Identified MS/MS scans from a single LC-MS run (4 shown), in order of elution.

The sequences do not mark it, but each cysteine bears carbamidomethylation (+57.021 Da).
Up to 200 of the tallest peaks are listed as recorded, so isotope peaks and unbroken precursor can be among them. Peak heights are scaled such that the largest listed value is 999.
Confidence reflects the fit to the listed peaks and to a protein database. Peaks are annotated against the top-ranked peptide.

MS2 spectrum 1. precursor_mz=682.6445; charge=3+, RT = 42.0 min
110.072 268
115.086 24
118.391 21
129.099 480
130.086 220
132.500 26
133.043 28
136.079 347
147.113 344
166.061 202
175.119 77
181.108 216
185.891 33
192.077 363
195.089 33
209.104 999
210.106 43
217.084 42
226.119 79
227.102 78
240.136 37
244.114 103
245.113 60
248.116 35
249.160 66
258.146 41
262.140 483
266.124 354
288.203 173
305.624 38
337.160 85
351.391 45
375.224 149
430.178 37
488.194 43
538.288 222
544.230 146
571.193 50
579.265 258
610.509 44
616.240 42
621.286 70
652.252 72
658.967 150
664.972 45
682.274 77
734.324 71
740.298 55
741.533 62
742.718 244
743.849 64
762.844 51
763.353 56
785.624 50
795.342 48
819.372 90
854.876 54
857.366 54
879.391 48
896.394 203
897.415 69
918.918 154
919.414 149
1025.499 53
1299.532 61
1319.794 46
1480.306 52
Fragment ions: 147.113 is y1+ +K, 262.140 is y2+ +D, 375.224 is y3+ +L, 538.288 is y4+ +Y, 896.394 is y7+ +NED, 819.372 is y15++, 854.876 is y16++ +A, 918.918 is y18++ +GA, 209.104 is b2+ +AH, 266.124 is b3+ +G, 337.160 is b4+ +A, 579.265 is b8+, 130.086 is y1-NH3+, 245.113 is y2-NH3+, 248.116 is b3-H2O+, 181.108 is a2+, 195.089 is int. HG, 217.084 is int. ES, 227.102 is int. PE, 240.136 is int. EK-H2O, 258.146 is int. EK, 110.072 is imm H, 210.106 is b2+ iso1, 919.414 is y18++ iso1
Suggested sequence: AHGAAGGGPESEKNEDYLDK picked at isotope +1
ID confidence: near certain
Alternative assignments: nothing close
Chemical formula: C85H129N25O34
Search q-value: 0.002
Order not fixed by the main ion series: A1-H2, P9-K13, N14-D16

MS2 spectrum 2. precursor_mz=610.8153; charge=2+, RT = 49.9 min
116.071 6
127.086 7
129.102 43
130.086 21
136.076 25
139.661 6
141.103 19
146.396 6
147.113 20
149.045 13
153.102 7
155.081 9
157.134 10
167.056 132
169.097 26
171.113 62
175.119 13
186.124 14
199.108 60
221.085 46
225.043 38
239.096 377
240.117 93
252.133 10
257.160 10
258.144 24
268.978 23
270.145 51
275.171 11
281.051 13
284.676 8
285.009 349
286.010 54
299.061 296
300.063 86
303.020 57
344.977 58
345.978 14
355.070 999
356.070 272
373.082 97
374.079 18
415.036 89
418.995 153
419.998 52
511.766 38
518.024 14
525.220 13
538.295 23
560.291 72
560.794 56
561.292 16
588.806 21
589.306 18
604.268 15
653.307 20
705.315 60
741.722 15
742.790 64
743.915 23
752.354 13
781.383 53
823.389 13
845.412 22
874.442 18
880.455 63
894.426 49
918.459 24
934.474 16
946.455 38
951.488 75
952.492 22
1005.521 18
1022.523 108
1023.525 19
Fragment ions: 147.113 is y1+ +K, 275.171 is y2+ +Q, 781.383 is y6+, 880.455 is y7+ +V, 951.488 is y8+ +A, 1022.523 is y9+ +A, 511.766 is y9++, 560.291 is y10++ +P, 199.108 is b2+ +TP, 270.145 is b3+ +A, 705.315 is b7+, 946.455 is b9+ +LQ, 129.102 is y1-H2O+, 130.086 is y1-NH3+, 257.160 is y2-H2O+, 258.144 is y2-NH3+, 934.474 is y8-NH3+, 252.133 is b3-H2O+, 171.113 is a2+, 918.459 is a9+, 560.794 is y10++ iso1, 561.292 is y10++ iso2, 952.492 is y8+ iso1, 1023.525 is y9+ iso1
Suggested sequence: TPAAVQDLQQK + a sodium ion in place of a proton (+21.982 Da) (site open)
ID confidence: very likely
Alternative assignments: nothing close

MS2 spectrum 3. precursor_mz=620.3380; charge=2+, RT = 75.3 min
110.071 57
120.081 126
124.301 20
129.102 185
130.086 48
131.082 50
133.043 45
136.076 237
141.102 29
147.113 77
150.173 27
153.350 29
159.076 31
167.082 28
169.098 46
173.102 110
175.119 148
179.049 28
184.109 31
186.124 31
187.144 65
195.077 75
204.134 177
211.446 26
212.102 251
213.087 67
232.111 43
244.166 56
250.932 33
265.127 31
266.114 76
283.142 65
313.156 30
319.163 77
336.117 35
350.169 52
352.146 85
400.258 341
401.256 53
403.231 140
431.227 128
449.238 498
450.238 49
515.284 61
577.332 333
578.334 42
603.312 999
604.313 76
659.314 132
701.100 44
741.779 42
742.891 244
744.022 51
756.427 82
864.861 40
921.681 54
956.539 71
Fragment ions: 147.113 is y1+ +K, 204.134 is y2+ +G, 400.258 is y4+ +PV, 515.284 is y5+ +D, 756.427 is y7+ +IQ, 956.539 is y9+ +SL, 212.102 is b2+ +NP, 283.142 is b3+ +A, 129.102 is y1-H2O+, 130.086 is y1-NH3+, 186.124 is y2-H2O+, 195.077 is b2-NH3+, 265.127 is b3-H2O+, 266.114 is b3-NH3+, 184.109 is a2+
Suggested sequence: NPASLIQDPVGK picked at isotope +1
ID confidence: very likely
Alternative assignments: nothing close
Chemical formula: C54H91N15O18
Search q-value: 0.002
Order not fixed by the main ion series: N1-P2, S4-L5, I6-Q7, P9-V10

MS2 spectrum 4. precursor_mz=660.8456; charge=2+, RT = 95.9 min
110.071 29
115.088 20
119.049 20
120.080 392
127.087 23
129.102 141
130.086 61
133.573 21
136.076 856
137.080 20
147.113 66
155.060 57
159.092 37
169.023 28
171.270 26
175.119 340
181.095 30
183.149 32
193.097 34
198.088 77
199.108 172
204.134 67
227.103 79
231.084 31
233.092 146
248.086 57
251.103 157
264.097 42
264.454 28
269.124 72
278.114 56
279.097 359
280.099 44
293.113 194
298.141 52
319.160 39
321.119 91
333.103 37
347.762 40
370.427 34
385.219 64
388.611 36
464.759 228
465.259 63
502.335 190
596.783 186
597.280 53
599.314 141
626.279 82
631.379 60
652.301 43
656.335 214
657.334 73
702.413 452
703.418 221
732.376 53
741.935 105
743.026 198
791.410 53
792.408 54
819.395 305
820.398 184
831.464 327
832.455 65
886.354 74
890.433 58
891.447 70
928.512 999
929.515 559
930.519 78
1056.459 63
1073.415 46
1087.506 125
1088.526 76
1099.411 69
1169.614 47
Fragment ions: 175.119 is y1+ +R, 502.335 is y4+ +TLI, 631.379 is y5+ +E, 702.413 is y6+ +A, 831.464 is y7+ +E, 928.512 is y8+ +P, 464.759 is y8++, 279.097 is b2+ +YD, 251.103 is a2+, 199.108 is int. PE-CO, 227.103 is int. PE, 298.141 is int. PEA, 136.076 is imm Y, 137.080 is imm Y iso1, 280.099 is b2+ iso1, 465.259 is y8++ iso1, 703.418 is y6+ iso1, 929.515 is y8+ iso1, 930.519 is y8+ iso2
Suggested sequence: YDIPEAETLIR picked at isotope +1
ID confidence: near certain
Alternative assignments: nothing close
Chemical formula: C59H94N14O20
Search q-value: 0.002
Order not fixed by the main ion series: Y1-D2, T8-I10

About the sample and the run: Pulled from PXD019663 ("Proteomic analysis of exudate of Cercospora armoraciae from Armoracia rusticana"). Organism of origin: Cercospora armoraciae. Exudate collected after 20 days on PDA; cold acetone precipitation, urea/SDS solubilisation, DTT/iodoacetamide, filter-aided trypsin digestion; nano-LC C18 120 min gradient on Q Exactive, data-dependent HCD MS/MS, label-free. Conditions of this sample: material: hyphal exudate droplets; medium: potato dextrose agar; time: 20 days growth. Proteolysis: trypsin. Analysis was carried out on Orbitrap Fusion Lumos.